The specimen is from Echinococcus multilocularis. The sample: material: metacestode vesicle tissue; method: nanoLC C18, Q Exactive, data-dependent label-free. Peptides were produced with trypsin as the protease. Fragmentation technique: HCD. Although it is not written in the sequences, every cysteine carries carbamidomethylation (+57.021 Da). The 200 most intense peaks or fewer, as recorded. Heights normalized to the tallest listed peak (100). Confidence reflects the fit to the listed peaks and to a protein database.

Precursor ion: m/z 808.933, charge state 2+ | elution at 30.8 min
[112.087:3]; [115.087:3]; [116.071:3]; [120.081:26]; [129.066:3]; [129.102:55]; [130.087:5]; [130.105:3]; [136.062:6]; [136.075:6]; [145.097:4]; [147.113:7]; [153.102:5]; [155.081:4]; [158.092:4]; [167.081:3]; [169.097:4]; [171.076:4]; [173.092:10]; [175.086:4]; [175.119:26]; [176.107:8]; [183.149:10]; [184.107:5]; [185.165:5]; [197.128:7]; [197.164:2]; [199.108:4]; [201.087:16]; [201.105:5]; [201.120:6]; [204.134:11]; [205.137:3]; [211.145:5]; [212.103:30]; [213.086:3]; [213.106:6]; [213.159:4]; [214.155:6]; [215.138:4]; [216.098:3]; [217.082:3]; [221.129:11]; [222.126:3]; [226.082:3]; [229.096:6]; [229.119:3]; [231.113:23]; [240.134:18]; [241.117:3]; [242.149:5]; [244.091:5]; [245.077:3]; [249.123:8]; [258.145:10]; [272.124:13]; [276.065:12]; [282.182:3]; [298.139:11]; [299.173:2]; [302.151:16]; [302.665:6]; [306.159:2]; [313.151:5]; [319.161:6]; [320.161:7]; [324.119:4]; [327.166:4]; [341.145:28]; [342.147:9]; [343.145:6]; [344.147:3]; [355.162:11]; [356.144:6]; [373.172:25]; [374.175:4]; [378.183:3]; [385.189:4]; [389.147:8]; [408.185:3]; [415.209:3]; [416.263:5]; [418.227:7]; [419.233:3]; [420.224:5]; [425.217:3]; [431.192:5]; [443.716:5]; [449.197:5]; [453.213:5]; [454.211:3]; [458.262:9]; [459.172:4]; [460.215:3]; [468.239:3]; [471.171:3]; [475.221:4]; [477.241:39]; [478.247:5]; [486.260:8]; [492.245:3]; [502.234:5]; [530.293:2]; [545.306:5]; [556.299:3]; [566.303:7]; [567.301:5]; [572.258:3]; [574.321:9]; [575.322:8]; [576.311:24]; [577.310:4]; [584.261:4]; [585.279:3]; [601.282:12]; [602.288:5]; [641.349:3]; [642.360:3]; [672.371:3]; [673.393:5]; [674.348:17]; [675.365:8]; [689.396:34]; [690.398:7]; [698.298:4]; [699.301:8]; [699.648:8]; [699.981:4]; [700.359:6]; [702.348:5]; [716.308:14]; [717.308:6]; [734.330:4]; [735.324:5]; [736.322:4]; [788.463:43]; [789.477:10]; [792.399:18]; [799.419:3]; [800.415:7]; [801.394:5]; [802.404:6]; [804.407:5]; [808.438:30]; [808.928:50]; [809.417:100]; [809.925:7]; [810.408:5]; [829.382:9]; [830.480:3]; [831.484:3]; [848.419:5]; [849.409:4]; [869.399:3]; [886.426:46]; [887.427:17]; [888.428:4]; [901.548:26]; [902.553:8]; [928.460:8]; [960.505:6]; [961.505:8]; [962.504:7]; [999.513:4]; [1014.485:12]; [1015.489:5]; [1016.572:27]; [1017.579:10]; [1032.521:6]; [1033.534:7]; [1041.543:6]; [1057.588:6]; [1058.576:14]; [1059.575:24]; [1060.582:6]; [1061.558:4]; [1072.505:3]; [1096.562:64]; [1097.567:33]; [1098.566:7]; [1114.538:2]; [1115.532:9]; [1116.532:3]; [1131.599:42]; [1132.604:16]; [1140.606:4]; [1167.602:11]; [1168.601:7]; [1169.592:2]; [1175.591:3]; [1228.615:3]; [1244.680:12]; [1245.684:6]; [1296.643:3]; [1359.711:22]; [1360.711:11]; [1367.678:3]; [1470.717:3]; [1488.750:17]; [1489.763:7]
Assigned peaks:
175.119,y1 +R
420.224,y4 +GST
477.241,y5 +G
576.311,y6 +V
689.396,y7 +L
788.463,y8 +V
901.548,y9 +I
1016.572,y10 +D
1131.599,y11 +D
566.303,y11++
1244.680,y12 +I
1359.711,y13 +D
1488.750,y14 +E
258.145,b2 +KE
373.172,b3 +D
486.260,b4 +I
601.282,b5 +D
716.308,b6 +D
928.460,b8 +IV
1041.543,b9 +L
1140.606,b10 +V
158.092,y1-NH3
460.215,y5-NH3
672.371,y7-NH3
240.134,b2-H2O
241.117,b2-NH3
355.162,b3-H2O
356.144,b3-NH3
584.261,b5-NH3
698.298,b6-H2O
458.262,a4
800.415,parent-NH3++
808.928,parent++
344.147,internal DID
459.172,internal DIDD
112.087,imm(R-NH3)
374.175,b3 iso1
478.247,y5 iso1
577.310,y6 iso1
602.288,b5 iso1
690.398,y7 iso1
717.308,b6 iso1
902.553,y9 iso1
1017.579,y10 iso1
1132.604,y11 iso1
1245.684,y12 iso1
1360.711,y13 iso1
1489.763,y14 iso1
Sequence: KEDIDDIVLVGGSTR (confidence 90%)
Modifications: none; Formula: C68H117N19O26; Share of listed intensity explained: 34%; Bonds covered: 12 of 14; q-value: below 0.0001; Observed mass: 1615.851 Da
Looks chimeric with: FTAEAPIPDEELQR [z=2] - b2 249.123, b3 320.161, y3 416.263, y4 545.306, y5 674.348, y7 886.426, y8 999.513, y9 1096.562, y10 1167.602, y11 1296.643, y12 1367.678